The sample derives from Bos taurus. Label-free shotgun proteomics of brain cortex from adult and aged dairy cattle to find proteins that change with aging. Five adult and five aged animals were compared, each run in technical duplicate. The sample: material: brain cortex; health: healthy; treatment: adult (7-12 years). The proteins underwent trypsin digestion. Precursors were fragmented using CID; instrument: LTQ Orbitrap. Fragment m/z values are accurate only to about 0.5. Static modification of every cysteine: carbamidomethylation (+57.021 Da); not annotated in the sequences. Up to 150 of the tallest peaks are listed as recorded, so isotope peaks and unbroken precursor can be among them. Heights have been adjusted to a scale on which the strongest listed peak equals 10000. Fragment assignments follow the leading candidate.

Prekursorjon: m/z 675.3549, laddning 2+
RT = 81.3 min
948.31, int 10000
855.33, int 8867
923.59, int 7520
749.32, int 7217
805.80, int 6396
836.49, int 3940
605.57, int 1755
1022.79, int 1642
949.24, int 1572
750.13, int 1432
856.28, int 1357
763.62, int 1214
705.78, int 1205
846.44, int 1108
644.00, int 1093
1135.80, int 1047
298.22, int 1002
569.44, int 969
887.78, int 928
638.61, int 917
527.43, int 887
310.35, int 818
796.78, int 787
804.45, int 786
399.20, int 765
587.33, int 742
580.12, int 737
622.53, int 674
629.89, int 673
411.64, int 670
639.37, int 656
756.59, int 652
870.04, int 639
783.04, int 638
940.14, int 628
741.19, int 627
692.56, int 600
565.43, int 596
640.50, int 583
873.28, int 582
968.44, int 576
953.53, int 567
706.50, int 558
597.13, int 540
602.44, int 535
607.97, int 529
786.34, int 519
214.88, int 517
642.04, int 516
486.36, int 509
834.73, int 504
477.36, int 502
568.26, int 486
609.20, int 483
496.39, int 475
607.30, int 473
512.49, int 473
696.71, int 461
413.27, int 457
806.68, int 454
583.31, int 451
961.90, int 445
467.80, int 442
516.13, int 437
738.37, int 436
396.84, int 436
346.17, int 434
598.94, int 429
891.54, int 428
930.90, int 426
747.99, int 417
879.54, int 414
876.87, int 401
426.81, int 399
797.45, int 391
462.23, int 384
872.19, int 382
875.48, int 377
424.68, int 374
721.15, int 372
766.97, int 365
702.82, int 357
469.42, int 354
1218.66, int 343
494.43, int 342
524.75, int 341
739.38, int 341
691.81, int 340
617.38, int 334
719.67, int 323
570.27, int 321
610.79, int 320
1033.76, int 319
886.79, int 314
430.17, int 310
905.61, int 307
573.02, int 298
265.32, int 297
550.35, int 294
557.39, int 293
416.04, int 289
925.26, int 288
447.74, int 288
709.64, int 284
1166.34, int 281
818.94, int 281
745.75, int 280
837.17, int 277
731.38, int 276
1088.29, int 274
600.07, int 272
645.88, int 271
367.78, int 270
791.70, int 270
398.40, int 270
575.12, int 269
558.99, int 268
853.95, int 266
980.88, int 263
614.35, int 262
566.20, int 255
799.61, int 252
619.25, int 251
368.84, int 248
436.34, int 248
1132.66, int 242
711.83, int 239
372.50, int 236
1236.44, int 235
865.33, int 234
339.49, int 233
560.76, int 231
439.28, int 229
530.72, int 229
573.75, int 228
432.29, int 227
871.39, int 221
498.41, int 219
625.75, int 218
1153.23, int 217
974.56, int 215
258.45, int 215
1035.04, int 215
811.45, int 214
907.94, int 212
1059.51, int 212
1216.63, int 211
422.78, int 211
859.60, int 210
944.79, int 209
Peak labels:
| m/z | ion |
|---|---|
| 477.36 | y5 |
| 605.57 | y7 |
| 692.56 | y8 |
| 749.32 | y9 |
| 836.49 | y10 |
| 923.59 | y11 |
| 1022.79 | y12 |
| 1135.80 | y13 |
| 1132.66 | b13 |
| 310.35 | b3-H2O |
| 750.13 | y9 isotope |
Potential peptides:
1) ITLVSSGSGAMGAAK	0.90
Mods: none
Elemental formula: C56H100N16O20S
Matched intensity: 24%
Precursor neutral mass: 1348.695 Da
Stretches of unproven order: I1-T2, G9-A10, M11-A13, A14-K15